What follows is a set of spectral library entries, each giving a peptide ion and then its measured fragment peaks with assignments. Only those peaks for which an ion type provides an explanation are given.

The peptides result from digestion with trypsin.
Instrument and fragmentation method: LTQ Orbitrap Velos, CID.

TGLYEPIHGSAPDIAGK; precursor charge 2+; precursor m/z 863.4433
275.170: 5 <y3>
293.114: 4 <internal-YE>
388.254: 20 <y4>
435.223: 3 <b4>
454.230: 3 <internal-PDIAG>
476.745: 6 <y10^2>
536.271: 9 <a5>
546.255: 10 <b5-18>
564.264: 15 <b5>
581.814: 19 <y12^2>
600.334: 33 <y6>
637.329: 15 <y13-18^2>
646.335: 6 <y13^2>
671.373: 11 <y7>
727.866: 22 <y14^2>
756.388: 3 <b7-18>
758.404: 8 <y8>
774.401: 11 <b7>
784.409: 10 <y15^2>
797.411: 4 <y9-18>
815.424: 48 <y9>
883.469: 4 <a8>
893.450: 5 <b8-18>
911.460: 30 <b8>
952.483: 28 <y10>
1055.512: 8 <b10>
1065.562: 4 <y11>
1108.542: 6 <b11-18>
1126.552: 26 <b11>
1144.616: 6 <y12-18>
1162.620: 100 <y12>
1273.653: 3 <y13-18>
1291.666: 11 <y13>
1338.627: 21 <b13>
1451.717: 14 <b14>
1522.751: 13 <b15>
1579.774: 3 <b16>
1580.785: 3 <b16 M+1>
Estimated confidence: 99%

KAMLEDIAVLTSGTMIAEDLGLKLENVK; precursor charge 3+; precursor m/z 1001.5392
507.323: 22 <y9^2>
573.311: 20 <b5>
602.348: 26 <y5>
688.334: 33 <b6>
707.375: 17 <b14-17^2>
730.448: 17 <y6>
801.419: 44 <b7>
872.456: 39 <b8>
900.556: 31 <y8>
909.485: 18 <y17^2>
909.988: 23 <y17^2 M+1>
960.009: 27 <y18^2>
960.511: 45 <y18^2 M+1>
971.523: 100 <b9>
1016.542: 15 <y19^2>
1017.052: 29 <y19^2 M+1>
1066.086: 33 <y20^2>
1084.608: 57 <b10>
1101.614: 41 <y21^2>
1102.108: 73 <y21^2 M+1>
1158.150: 29 <y22^2>
1158.649: 60 <y22^2 M+1>
1185.650: 27 <b11>
1215.660: 32 <y23^2>
1216.161: 58 <y23^2 M+1>
1257.702: 37 <y11>
1258.696: 49 <y11 M+1>
1272.683: 16 <b12>
1280.188: 19 <y24^2>
1280.686: 44 <y24^2 M+1>
1322.224: 19 <b25^2>
1328.740: 44 <y12>
1329.734: 68 <y12 M+1>
1402.240: 21 <y26^2>
1402.742: 52 <y26^2 M+1>
1429.256: 30 <y27-17^2>
1437.764: 32 <y27^2>
1438.258: 64 <y27^2 M+1>
1441.817: 14 <y13>
1674.869: 15 <b16>
Estimated confidence: 99%

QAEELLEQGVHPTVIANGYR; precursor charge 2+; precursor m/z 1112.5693
395.202: 3 <y3>
441.160: 4 <b4-17>
509.246: 4 <y4>
553.261: 3 <b5-18>
554.245: 10 <b5-17>
580.283: 16 <y5>
667.330: 9 <b6-17>
693.366: 20 <y6>
697.863: 4 <y13-17^2>
706.376: 5 <y13^2>
770.899: 4 <y14^2>
792.435: 5 <y7>
795.386: 10 <b7-18>
796.378: 8 <b7-17>
813.396: 4 <b7>
827.438: 3 <y15^2>
883.979: 7 <y16^2>
923.447: 7 <b8-18>
941.456: 3 <b8>
948.503: 7 <y17^2>
980.472: 8 <b9-18>
981.455: 14 <b9-17>
990.536: 100 <y9>
1013.025: 2 <y18^2>
1013.523: 4 <y18^2 M+1>
1079.535: 17 <b10-18>
1127.595: 63 <y10>
1216.595: 20 <b11-18>
1217.583: 46 <b11-17>
1226.664: 6 <y11>
1234.603: 17 <b11>
1283.684: 25 <y12>
1394.723: 3 <y13-17>
1411.741: 18 <y13>
1415.677: 2 <b13-17>
1513.767: 3 <b14-18>
1514.755: 9 <b14-17>
1540.784: 10 <y14>
1626.851: 4 <b15-18>
1627.828: 8 <b15-17>
1644.860: 2 <b15>
1653.877: 3 <y15>
1654.875: 4 <y15 M+1>
1698.861: 3 <b16-17>
1812.915: 3 <b17-17>
Estimated confidence: 99%